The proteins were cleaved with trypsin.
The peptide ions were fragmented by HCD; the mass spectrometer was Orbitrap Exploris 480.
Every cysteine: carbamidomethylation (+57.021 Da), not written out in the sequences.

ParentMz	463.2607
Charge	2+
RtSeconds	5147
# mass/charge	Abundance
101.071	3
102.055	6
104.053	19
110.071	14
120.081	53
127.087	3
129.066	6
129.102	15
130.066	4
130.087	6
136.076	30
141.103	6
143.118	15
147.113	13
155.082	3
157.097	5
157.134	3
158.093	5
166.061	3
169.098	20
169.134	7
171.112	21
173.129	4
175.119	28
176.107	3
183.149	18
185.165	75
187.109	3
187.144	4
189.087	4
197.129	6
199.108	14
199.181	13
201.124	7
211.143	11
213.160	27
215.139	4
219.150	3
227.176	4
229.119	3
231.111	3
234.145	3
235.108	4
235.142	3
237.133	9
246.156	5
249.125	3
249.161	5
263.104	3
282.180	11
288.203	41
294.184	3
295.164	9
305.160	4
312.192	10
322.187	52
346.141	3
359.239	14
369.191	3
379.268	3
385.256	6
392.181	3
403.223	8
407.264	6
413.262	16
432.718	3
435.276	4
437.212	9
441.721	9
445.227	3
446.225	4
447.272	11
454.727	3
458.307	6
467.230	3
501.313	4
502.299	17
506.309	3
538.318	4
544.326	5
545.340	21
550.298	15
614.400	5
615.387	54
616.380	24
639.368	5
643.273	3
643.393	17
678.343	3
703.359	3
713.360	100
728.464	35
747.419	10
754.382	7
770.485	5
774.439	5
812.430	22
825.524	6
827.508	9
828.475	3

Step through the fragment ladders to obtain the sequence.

From precursor m/z 463.2607 and charge 2+, the neutral mass comes to 924.507 Da.

y ions read from the C-terminal end; the starting point is water plus a proton (19.018):
y1 175.119: +156.101 = R
y2 322.187: +147.068 = F
y3 437.212: +115.025 = D
y4 550.298: +113.086 = L/I
y5 713.360: +163.062 = Y
y6 812.430: +99.070 = V
How far from the last y ion to MH+? 113.08 = L/I

The matched sequence, IVYIDFR, has a theoretical mass of 924.507 Da. The ladders do not distinguish L from I.

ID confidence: 99%
Explained peaks:
120.081 → immonium F
136.076 → immonium Y
158.093 → y1-NH3
175.119 → y1
185.165 → a2
213.160 → b2
305.160 → y2-NH3
322.187 → y2
392.181 → internal YID
437.212 → y3
550.298 → y4
713.360 → y5
812.430 → y6
Probable co-eluting peptide: VHPLPVMASVLAR [z=3] - b2 237.133, y2 246.156, y3 359.239, b4 447.272, y4 458.307, b5 544.326, y5 545.340, y6 616.380, b6 643.393, y7 747.419